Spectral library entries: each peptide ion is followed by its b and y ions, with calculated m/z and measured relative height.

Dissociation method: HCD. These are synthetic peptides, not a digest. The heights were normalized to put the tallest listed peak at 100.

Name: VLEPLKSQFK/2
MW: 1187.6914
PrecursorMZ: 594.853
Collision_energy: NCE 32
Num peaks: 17
147.113 8 y1
213.160 70 b2
294.181 9 y2
342.202 10 b3
375.729 2 y6++
422.240 3 y3
424.255 53 y7++
488.777 9 y8++
509.272 20 y4
545.319 12 y9++
637.367 15 y5
750.451 9 y6
847.504 100 y7
895.525 2 b8
976.546 27 y8
1042.593 1 b9
1089.630 4 y9

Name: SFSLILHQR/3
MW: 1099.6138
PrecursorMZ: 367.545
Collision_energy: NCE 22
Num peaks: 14
175.119 4 y1
220.622 4 y3++
235.108 17 b2
277.164 7 y4++
303.178 8 y2
322.140 1 b3
333.706 25 y5++
390.248 12 y6++
433.764 100 y7++
440.236 26 y3
507.298 10 y8++
553.320 34 y4
666.405 25 y5
779.489 1 y6

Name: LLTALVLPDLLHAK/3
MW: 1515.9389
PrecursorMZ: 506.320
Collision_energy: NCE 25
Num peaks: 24
147.113 1 y1
218.150 3 y2
227.175 30 b2
291.192 2 y5++
328.223 5 b3
355.209 5 y3
397.232 64 y7++
399.260 9 b4
453.774 15 y8++
468.293 4 y4
503.308 6 y9++
512.344 9 b5
559.850 14 y10++
581.377 6 y5
595.369 7 y11++
611.413 14 b6
645.893 27 y12++
696.404 7 y6
702.435 4 y13++
724.497 1 b7
793.457 100 y7
906.541 29 y8
1005.609 13 y9
1118.693 3 y10

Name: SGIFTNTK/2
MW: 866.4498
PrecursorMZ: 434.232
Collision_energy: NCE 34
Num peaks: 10
145.061 12 b2
147.113 20 y1
248.160 23 y2
258.145 8 b3
305.663 2 y5++
362.203 27 y3
463.251 46 y4
610.320 100 y5
723.404 9 y6
780.425 8 y7

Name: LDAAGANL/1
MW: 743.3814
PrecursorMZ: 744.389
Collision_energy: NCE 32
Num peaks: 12
132.102 5 y1
229.118 70 b2
246.145 46 y2
300.155 100 b3
317.182 8 y3
371.193 23 b4
374.203 13 y4
428.214 42 b5
445.241 13 y5
499.251 33 b6
516.278 7 y6
613.294 14 b7

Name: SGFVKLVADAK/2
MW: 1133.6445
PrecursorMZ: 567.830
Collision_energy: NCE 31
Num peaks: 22
145.061 3 b2
147.113 30 y1
218.150 100 y2
292.129 51 b3
333.177 6 y3
372.734 4 y7++
391.198 14 b4
404.214 12 y4
422.269 9 y8++
495.803 14 y9++
503.282 15 y5
519.293 4 b5
524.313 10 y10++
616.366 33 y6
632.377 17 b6
731.445 12 b7
744.461 39 y7
802.482 6 b8
843.530 16 y8
917.509 34 b9
988.546 6 b10
990.598 2 y9